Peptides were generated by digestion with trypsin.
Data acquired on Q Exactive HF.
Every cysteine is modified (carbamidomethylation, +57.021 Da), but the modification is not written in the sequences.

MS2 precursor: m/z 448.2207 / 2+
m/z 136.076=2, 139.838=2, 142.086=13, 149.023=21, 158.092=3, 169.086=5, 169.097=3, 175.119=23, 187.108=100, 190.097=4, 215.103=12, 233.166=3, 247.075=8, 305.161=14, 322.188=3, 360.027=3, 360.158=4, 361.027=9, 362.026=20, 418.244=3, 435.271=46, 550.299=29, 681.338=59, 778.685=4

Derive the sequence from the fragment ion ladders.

Charge 2+ and m/z 448.2207 put the neutral mass of the precursor at 894.427 Da.

y ladder, starting at 19.018 for water plus a proton, read from the C-terminus:
y1 175.119: +156.101 = R
y2 322.188: +147.069 = F
y3 435.271: +113.083 = L/I
y4 550.299: +115.028 = D
y5 681.338: +131.039 = M
MH+ exceeds the last y ion by 214.10, corresponding to a gap that could be D + V

What the steps support is [gap 214.10]MDLFR; they leave the rest open. Read L as L or I.

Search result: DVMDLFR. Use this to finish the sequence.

Gap 214.10 -> DV (214.095)
Its calculated mass is 894.427 Da, and the precursor gives 894.427.

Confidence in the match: 0.99
Peaks accounted for: 187.11 = a2, 681.34 = y5, 435.27 = y3, 550.30 = y4, 175.12 = y1, 305.16 = y2-NH3, 215.10 = b2, 247.08 = int MD, 360.16 = int MDL, 158.09 = y1-NH3, 322.19 = y2, 418.24 = y3-NH3